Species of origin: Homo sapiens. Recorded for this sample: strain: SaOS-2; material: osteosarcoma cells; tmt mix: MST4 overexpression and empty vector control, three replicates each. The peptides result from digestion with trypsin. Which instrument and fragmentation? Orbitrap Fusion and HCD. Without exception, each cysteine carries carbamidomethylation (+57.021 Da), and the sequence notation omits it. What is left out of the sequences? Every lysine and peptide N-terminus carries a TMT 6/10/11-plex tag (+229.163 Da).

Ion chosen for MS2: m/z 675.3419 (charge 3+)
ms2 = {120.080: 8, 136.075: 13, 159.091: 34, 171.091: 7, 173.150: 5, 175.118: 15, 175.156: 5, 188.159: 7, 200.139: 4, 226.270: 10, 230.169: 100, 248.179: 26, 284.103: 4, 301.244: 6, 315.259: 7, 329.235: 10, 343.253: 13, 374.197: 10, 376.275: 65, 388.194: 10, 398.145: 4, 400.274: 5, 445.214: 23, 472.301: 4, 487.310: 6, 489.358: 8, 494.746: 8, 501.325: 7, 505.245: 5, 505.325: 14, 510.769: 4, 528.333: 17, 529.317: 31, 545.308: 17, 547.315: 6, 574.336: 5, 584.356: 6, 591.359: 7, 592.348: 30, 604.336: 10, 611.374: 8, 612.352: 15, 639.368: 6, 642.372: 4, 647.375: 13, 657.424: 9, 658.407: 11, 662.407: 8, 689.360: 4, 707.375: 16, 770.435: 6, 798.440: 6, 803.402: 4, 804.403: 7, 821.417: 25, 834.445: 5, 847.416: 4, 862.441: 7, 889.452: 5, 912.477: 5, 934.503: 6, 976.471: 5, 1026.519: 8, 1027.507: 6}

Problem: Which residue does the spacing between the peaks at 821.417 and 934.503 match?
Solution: The separation is 113.086, consistent with leucine or isoleucine (L/I) at residue mass 113.084.

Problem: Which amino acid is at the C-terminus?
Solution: K, lysine.

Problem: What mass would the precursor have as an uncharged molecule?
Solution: First m/z − 1.00728, then × 3: 2023.004 Da.

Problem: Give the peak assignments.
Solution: {"159.091": "W immonium", "230.169": "cleaved tag", "315.259": "a1", "343.253": "b1", "376.275": "y1", "400.274": "b2", "487.310": "y2-H2O", "501.325": "a3", "529.317": "b3", "574.336": "y3-H2O", "592.348": "y3", "612.352": "b4-CH4SO", "689.360": "y4-H2O", "707.375": "y4", "803.402": "y5-H2O", "821.417": "y5", "912.477": "b6-CH4SO", "934.503": "y6", "976.471": "b6", "1026.519": "b7-CH4SO"}

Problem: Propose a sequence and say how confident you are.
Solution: LGEM[+15.9949]WNNLNDSEK
Match probability: 99%

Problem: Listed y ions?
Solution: y1, y3, y4, y5 and y6.

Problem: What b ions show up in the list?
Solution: b1, b2, b3 and b6.